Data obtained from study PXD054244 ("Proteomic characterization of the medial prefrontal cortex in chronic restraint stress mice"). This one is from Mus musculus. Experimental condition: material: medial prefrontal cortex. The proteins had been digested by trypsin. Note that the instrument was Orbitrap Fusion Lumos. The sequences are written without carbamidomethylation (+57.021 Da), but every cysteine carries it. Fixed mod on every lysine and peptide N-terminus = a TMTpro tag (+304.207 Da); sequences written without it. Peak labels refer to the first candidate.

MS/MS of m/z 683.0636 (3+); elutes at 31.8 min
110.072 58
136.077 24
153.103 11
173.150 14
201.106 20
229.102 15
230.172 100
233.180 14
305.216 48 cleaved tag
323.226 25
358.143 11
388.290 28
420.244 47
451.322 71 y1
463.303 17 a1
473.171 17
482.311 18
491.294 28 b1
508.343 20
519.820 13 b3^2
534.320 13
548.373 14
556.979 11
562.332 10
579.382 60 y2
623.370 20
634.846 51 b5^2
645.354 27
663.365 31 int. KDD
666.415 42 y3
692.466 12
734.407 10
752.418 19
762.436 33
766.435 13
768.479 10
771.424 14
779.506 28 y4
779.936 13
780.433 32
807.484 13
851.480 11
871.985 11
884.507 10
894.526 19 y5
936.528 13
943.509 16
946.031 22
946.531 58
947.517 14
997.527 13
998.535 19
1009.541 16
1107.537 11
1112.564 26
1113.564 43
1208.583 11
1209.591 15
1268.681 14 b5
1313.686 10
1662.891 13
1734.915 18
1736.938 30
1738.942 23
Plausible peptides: {"WKDDDISQK": "99%"}
Modifications: only the fixed ones; Theoretical neutral mass: 2046.1567 Da; Cleavages seen: 7 of 8; Protein's organism: Mus musculus; Order taken from the database: K2-D3